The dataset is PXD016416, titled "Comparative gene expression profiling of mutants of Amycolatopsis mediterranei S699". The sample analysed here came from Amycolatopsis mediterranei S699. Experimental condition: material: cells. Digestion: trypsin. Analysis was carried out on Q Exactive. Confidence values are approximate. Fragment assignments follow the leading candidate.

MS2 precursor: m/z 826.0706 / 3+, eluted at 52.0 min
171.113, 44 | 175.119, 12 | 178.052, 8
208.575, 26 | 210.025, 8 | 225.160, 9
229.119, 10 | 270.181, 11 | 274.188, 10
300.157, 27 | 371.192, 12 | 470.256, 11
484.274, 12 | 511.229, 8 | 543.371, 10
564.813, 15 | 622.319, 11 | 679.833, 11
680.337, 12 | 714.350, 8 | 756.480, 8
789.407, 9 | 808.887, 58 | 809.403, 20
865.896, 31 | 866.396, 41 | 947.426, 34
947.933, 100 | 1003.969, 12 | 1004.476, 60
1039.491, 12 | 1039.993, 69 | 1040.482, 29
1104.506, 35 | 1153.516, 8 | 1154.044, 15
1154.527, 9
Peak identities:
175.119	y1
543.371	y4
564.813	y11 2+
622.319	y12 2+
679.833	y13 2+
865.896	y17 2+
947.426	y18 2+
1003.969	y19 2+
1039.491	y20 2+
171.113	b2
270.181	b3
470.256	b5
371.192	int(AVEA)
680.337	y13 2+ iso1
866.396	y17 2+ iso1
Potential peptides:
#1 VAVEALYDAADDDTASGGPDLVRR: probable
Modified residues: none; Calculated monoisotopic mass: 2475.1878 Da; Matched intensity: 34%; Cleavages seen: 11 of 23; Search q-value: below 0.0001; Measured neutral mass: 2475.190 Da